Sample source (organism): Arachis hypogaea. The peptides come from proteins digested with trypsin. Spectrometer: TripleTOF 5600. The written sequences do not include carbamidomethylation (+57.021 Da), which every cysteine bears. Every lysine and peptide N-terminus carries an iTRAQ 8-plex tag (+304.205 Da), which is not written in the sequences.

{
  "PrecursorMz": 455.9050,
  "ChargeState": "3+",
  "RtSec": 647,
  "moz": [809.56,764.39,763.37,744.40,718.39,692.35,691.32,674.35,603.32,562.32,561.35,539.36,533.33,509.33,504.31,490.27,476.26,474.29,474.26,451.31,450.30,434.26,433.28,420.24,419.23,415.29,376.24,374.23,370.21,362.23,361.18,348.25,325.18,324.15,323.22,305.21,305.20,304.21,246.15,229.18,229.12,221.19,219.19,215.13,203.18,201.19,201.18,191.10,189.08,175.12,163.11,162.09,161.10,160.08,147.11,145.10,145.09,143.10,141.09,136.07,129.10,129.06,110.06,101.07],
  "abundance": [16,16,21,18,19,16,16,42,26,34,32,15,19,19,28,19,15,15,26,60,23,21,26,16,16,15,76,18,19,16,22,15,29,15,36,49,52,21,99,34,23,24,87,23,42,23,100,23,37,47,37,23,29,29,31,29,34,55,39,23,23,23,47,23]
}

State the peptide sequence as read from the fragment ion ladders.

Taking the precursor at m/z 455.9050 with its charge of 3+, we get a neutral mass of 1364.693 Da.

y series, read from the C-terminus, beginning at water plus a proton (19.018):
y1 175.12: +156.10 = R
y2 246.15: +71.03 = A
y3 361.18: +115.03 = D
y4 474.26: +113.08 = L/I
y5 603.32: +129.06 = E
y6 674.35: +71.03 = A
Difference between MH+ and the last y ion: 691.35 = unidentified residues

b series, N-terminal residue first, counted from a proton (1.007):
b1 376.24: +375.23 = A with the terminal +304.21
b2 433.28: +57.04 = G

Between the cleavages of b 433.28 and y 674.35, by the precursor mass: 259.08 = unidentified residues

Sequence with mass gaps: AG<259.08>AELDAR. L = Leu or Ile.

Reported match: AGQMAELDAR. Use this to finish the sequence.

259.08 Da is QM, whose residues add up to 259.099.
Its calculated mass is 1364.703 Da, and the precursor gives 1364.693.

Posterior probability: 0.99
Fragment ions: 101.07 -> Q immonium; 175.12 -> y1; 246.15 -> y2; 305.21 -> cleaved tag; 348.25 -> a1; 361.18 -> y3; 376.24 -> b1; 433.28 -> b2; 474.26 -> y4; 533.33 -> a3; 603.32 -> y5; 674.35 -> y6